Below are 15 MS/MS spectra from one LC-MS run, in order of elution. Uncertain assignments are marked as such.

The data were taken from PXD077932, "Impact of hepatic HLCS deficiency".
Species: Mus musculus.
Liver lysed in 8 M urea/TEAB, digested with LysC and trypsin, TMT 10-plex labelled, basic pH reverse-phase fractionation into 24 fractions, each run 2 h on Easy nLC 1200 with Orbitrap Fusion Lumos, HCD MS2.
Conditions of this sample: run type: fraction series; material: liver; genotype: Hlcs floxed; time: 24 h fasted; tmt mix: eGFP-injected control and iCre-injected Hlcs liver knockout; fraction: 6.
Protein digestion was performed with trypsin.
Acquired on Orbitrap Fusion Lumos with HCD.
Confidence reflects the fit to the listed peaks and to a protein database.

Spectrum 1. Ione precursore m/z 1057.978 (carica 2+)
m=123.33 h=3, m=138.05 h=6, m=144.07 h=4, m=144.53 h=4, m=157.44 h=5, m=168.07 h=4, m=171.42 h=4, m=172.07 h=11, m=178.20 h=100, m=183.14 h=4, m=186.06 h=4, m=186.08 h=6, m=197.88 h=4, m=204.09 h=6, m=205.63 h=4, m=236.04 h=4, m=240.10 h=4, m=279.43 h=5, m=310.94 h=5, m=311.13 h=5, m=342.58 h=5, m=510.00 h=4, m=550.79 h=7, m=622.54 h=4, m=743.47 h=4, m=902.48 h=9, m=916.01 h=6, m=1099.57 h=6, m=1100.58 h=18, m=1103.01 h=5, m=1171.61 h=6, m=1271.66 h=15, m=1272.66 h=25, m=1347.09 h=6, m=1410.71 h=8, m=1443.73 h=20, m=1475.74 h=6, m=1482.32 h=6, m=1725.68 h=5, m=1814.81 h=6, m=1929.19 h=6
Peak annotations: -
Best hit: no confident match

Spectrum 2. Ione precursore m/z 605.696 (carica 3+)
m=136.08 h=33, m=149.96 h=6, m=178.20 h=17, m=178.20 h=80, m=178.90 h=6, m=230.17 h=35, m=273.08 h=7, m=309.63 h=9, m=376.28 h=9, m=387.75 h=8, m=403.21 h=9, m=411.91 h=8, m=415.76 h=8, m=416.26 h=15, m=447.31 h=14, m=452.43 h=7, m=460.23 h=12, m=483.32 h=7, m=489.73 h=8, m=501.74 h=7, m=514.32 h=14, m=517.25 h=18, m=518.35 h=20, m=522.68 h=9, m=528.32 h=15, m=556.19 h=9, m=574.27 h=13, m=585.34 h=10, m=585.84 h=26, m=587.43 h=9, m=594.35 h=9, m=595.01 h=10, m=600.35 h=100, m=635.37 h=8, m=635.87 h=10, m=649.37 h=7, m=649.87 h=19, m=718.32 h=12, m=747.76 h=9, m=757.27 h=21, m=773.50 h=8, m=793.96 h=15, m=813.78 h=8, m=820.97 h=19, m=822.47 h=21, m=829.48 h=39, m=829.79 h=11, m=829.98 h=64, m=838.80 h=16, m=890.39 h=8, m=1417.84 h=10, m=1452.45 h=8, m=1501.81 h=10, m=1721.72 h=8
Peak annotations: -
Best hit: unassigned

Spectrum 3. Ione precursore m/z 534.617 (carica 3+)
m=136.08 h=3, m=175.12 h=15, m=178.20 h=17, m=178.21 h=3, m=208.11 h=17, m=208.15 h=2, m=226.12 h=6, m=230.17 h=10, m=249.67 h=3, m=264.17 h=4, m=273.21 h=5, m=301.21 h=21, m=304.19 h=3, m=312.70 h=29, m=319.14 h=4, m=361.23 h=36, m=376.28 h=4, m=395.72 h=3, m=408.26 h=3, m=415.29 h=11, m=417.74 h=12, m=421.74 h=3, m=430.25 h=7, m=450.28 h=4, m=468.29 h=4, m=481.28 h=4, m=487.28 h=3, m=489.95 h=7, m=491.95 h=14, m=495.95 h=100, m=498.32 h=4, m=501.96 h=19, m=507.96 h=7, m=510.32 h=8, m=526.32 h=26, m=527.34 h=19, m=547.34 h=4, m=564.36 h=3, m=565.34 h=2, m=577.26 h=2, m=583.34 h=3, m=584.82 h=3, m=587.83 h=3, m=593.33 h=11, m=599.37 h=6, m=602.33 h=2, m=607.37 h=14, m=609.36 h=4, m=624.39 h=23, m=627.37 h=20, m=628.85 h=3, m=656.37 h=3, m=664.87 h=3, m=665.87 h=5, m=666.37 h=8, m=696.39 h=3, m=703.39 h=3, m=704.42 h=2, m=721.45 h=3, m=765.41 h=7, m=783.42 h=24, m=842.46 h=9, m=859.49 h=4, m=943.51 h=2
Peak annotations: -
Best hit: no reliable match

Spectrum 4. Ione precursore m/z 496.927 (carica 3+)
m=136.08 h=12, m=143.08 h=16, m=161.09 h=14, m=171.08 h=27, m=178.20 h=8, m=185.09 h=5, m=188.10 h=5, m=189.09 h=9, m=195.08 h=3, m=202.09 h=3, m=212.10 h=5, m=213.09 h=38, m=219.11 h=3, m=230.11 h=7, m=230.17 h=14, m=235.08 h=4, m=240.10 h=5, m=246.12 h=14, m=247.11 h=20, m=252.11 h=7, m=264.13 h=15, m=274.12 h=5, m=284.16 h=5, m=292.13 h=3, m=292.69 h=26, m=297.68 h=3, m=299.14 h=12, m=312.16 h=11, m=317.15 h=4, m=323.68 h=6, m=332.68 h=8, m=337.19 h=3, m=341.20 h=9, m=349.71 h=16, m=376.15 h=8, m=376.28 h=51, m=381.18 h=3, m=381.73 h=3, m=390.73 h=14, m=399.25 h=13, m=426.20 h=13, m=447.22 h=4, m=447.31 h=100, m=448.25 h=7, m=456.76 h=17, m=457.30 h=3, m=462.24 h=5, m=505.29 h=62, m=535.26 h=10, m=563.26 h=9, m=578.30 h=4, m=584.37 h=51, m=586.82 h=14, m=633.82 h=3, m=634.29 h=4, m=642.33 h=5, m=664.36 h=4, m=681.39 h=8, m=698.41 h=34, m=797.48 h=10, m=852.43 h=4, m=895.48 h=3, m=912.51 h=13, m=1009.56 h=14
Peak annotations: -
Best hit: unknown

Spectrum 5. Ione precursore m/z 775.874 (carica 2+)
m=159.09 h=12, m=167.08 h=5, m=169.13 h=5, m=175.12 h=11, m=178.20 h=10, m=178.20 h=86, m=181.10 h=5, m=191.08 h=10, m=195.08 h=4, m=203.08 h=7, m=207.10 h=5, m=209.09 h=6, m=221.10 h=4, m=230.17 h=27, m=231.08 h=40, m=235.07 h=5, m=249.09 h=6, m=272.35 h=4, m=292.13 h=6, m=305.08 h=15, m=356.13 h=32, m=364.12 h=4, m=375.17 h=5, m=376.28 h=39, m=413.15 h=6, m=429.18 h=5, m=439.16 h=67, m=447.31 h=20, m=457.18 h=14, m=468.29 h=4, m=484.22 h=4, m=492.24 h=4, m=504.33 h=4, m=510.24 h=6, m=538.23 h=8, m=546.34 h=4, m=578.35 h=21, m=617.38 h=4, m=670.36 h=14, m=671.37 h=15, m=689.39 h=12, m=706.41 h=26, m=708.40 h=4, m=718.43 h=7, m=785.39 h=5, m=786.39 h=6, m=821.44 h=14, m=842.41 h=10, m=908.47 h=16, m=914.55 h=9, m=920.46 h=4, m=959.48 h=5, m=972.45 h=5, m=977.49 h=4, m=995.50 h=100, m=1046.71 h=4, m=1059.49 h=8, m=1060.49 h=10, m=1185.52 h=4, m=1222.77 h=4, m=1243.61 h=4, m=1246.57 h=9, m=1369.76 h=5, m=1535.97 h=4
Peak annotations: -
Best hit: no reliable match

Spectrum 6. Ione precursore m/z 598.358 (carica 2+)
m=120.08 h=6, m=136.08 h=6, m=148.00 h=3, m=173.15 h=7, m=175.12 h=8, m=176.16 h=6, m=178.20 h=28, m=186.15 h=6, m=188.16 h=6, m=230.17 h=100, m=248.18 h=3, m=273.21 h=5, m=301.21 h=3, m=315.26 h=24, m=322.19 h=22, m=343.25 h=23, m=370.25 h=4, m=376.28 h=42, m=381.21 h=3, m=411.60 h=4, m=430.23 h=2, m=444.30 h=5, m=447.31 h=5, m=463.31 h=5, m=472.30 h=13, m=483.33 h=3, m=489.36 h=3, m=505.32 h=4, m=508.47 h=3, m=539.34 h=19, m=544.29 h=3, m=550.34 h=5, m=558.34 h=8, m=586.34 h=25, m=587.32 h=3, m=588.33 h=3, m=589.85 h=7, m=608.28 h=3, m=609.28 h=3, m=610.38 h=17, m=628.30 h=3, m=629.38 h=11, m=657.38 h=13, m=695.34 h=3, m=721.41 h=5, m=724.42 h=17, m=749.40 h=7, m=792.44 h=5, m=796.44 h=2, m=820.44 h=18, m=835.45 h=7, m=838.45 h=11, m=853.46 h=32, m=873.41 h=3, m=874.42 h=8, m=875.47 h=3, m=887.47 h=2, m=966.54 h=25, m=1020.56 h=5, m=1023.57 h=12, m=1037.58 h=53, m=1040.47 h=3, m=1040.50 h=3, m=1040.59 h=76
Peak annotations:
immonium Y 136.08
tag ion 230.17
a1 315.26
b1 343.25
y1 376.28
y2 447.31
a4 558.34
b4 586.34
p-NH3^2 589.85
y3 610.38
y4-H2O 721.41
b5 749.40
a6 792.44
y5 796.44
b6 820.44
y6-H2O 835.45
y6 853.46
Best hit: (tmt)-LGGEYAK(tmt)
Match confidence: 70%
Competing matches: another sequence or form, probability 30%

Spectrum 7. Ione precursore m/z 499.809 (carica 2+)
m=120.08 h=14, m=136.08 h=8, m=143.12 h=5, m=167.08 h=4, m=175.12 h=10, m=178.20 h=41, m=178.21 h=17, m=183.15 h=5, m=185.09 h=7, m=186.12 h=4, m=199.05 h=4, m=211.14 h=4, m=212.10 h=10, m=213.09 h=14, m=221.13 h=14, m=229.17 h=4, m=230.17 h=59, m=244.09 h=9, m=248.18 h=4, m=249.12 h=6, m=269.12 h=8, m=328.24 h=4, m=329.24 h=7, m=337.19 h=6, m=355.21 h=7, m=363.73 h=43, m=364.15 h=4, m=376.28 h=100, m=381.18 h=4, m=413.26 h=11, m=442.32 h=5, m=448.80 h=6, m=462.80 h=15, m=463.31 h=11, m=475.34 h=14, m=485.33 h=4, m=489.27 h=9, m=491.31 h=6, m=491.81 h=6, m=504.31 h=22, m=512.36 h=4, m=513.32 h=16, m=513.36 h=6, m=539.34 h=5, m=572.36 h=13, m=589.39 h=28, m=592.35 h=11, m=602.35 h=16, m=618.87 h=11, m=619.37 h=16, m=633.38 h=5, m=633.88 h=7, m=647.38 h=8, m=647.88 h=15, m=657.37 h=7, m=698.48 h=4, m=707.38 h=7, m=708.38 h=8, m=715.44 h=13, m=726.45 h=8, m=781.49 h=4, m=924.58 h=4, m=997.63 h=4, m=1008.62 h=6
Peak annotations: -
Best hit: no reliable match

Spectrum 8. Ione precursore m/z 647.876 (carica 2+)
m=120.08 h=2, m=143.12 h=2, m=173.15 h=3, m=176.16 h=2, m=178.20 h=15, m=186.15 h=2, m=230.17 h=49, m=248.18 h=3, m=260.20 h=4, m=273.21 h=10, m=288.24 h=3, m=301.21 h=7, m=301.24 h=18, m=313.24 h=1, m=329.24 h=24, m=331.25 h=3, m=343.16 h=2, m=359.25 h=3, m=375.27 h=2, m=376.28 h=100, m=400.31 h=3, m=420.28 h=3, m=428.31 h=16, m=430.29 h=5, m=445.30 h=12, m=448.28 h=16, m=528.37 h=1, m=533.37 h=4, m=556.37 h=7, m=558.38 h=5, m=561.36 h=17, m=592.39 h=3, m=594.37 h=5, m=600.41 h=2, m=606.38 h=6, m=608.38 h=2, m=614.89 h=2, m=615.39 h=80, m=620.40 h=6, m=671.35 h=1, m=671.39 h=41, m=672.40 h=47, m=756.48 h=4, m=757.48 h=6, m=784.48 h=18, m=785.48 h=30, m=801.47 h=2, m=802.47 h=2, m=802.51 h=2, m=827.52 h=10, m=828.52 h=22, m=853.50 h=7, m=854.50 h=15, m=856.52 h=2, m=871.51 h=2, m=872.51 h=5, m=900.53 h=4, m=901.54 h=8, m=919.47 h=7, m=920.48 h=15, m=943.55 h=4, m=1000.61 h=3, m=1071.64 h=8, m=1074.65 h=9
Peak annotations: -
Best hit: no peptide assigned

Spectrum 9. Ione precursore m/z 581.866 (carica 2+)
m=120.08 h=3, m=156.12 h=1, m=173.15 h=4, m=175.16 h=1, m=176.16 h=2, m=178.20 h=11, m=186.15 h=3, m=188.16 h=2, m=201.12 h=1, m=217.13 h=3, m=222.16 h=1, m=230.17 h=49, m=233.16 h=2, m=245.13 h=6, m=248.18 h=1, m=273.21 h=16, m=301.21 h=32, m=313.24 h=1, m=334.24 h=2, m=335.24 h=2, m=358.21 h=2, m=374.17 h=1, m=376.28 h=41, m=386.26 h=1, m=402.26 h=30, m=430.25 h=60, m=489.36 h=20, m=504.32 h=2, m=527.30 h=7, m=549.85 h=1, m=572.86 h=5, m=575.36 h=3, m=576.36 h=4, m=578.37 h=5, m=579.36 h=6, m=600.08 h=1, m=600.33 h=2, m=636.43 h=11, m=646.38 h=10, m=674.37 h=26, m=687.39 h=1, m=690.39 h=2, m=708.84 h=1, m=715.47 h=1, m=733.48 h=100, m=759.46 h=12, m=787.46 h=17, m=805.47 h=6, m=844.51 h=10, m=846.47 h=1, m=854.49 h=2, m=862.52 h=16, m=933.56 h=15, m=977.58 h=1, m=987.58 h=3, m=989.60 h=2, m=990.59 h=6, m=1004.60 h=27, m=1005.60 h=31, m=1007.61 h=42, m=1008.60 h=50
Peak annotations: -
Best hit: no confident match

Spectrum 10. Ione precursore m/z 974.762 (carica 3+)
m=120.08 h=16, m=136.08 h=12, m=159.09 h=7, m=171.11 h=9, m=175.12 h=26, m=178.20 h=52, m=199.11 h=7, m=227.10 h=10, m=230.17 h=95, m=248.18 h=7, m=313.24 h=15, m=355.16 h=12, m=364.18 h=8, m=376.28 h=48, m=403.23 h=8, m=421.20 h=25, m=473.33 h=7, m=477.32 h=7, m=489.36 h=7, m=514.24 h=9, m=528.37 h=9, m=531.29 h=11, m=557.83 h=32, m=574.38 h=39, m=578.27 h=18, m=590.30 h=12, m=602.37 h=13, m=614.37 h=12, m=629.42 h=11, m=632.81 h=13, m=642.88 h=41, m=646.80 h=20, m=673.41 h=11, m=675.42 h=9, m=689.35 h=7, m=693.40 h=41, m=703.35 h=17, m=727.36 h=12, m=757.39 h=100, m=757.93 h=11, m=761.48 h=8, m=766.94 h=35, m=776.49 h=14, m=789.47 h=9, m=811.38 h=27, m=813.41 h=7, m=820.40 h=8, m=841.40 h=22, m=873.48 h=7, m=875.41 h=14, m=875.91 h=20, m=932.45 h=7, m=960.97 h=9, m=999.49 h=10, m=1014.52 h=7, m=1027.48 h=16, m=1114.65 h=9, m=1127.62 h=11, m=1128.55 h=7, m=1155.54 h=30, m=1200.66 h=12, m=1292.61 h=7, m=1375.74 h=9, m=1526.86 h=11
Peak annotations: -
Best hit: unidentified

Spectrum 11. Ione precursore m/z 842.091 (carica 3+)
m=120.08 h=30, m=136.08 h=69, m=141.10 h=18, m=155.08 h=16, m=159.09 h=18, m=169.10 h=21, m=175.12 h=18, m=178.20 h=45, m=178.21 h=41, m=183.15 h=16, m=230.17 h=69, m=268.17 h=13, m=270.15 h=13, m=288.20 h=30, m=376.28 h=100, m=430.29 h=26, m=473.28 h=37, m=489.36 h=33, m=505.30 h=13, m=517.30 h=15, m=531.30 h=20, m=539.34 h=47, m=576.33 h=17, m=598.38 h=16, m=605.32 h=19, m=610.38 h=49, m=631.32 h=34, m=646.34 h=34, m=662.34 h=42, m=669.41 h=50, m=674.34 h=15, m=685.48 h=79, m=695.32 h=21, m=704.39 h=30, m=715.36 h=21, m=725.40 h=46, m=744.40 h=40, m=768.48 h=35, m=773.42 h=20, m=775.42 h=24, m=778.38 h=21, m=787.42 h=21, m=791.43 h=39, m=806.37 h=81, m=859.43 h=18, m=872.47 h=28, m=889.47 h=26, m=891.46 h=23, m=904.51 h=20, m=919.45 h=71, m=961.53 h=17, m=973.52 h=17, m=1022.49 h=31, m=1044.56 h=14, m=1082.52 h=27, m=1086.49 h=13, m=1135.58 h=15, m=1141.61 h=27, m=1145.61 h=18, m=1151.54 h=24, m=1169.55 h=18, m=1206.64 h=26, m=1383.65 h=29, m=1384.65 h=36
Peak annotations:
immonium F 120.08
immonium Y 136.08
immonium W 159.09
tag ion 230.17
int. PAT 270.15
y1 376.28
b2 517.30
y2 539.34
y3 610.38
b3 646.34
y4 725.40
a4 778.38
b4 806.37
y5 872.47
a5 891.46
b5 919.45
y6 973.52
y7 1044.56
b6 1082.52
y8 1141.61
b7-H2O 1151.54
b7 1169.55
b9 1383.65
b9 M+1 1384.65
Best hit: (tmt)-WTEC(cam)LYSVDPATFDAYK(tmt)
Match confidence: 99%
Share of listed intensity explained: 46%

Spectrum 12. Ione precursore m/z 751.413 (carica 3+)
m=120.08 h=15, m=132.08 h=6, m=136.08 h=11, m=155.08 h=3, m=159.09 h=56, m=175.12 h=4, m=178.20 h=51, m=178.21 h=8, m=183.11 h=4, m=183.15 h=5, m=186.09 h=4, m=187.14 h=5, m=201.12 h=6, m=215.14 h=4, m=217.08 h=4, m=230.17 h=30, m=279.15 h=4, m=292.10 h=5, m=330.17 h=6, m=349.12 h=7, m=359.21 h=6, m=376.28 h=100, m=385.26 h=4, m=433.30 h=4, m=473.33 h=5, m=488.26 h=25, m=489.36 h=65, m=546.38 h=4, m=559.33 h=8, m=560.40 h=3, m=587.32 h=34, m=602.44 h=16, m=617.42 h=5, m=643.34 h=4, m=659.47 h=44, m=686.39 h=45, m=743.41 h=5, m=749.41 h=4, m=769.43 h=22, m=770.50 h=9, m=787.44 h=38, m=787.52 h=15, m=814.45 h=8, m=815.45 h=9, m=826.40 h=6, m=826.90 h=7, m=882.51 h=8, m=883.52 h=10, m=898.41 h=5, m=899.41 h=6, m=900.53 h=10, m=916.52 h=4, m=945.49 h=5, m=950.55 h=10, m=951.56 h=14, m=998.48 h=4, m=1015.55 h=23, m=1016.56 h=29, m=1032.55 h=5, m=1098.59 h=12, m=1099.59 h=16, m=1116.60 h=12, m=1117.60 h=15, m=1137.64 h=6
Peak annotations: -
Best hit: no reliable match

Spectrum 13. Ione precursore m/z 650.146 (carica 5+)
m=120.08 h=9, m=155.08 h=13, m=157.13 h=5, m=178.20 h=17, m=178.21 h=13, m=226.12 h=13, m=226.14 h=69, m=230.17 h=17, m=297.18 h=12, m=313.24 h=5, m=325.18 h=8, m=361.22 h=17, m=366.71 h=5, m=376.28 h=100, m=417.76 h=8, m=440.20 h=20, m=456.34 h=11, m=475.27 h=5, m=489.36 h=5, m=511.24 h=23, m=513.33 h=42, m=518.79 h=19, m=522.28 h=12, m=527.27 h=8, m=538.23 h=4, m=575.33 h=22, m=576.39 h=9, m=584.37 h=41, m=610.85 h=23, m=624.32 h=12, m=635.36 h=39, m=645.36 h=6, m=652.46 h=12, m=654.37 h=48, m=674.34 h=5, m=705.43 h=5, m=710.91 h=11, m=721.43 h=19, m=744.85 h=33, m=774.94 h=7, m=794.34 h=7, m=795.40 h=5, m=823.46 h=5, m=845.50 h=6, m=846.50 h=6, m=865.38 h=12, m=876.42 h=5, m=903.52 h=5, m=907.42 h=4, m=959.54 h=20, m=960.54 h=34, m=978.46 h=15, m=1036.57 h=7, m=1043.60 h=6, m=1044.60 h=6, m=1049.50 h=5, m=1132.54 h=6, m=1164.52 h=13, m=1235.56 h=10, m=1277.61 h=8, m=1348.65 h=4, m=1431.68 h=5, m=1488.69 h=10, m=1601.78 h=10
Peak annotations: -
Best hit: unidentified

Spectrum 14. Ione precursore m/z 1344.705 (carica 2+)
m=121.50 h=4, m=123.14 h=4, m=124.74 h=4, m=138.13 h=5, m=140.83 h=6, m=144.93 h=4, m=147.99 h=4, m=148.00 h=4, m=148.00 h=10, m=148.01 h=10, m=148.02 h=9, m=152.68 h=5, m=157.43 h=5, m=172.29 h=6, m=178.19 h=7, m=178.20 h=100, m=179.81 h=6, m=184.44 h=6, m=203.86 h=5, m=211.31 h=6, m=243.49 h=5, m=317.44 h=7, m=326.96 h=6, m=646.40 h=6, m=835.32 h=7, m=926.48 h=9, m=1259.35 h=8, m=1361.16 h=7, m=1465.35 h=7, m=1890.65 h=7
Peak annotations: -
Best hit: unassigned

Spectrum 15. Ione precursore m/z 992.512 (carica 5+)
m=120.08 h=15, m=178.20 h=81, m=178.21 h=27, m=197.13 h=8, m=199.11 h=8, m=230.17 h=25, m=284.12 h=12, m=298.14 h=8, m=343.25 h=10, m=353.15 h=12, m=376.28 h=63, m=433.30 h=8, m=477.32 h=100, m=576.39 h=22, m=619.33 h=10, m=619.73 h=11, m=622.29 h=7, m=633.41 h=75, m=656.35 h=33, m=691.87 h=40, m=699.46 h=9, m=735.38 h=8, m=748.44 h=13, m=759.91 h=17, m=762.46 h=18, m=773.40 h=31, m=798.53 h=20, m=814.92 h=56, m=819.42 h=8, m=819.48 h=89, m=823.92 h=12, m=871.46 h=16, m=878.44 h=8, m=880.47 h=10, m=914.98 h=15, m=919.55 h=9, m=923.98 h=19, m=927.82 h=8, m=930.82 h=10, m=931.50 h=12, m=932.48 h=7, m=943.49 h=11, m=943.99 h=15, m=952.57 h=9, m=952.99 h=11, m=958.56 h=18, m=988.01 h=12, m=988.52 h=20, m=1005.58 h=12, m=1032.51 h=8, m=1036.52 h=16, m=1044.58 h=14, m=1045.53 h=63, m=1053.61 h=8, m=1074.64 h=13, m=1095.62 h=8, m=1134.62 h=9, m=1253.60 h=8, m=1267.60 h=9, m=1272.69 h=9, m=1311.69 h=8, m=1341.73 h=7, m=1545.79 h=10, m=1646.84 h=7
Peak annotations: -
Best hit: no peptide assigned